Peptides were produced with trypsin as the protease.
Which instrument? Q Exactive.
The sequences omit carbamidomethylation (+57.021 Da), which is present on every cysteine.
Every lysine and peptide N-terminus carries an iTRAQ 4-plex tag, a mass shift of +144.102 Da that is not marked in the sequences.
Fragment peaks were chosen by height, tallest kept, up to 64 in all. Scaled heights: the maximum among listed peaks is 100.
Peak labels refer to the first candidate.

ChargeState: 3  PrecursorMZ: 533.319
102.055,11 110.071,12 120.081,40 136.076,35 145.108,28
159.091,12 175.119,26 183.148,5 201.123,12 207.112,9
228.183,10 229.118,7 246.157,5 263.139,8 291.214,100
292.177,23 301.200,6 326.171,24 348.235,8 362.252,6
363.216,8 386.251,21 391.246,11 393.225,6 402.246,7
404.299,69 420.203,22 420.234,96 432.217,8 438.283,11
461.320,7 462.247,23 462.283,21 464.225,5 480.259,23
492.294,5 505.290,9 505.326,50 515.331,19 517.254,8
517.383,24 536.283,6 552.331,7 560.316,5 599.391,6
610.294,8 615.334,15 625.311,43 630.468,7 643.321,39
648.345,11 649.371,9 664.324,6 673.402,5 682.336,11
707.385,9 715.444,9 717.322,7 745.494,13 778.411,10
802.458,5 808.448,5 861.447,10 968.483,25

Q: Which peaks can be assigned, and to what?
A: y1 +K = 291.21 | y2 +L = 404.30 | y3 +L = 517.38 | y4 +L = 630.47 | y5 +D = 745.49 | b1 +T = 246.16 | b2 +F = 393.23 | b3 +S = 480.26 | b4 +Y = 643.32 | b7 +PLD = 968.48 | b3-H2O = 462.25 | b4-H2O = 625.31 | LD-CO internal = 201.12 | LD internal = 229.12 | PLD internal = 326.17 | immonium F = 120.08 | immonium Y = 136.08 | intact tag = 145.11

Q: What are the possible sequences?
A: TFSYPLDLLLK (confident)

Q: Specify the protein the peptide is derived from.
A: Trafficking protein particle complex subunit 4 (Trappc4, Q9ES56), residues 31 to 41.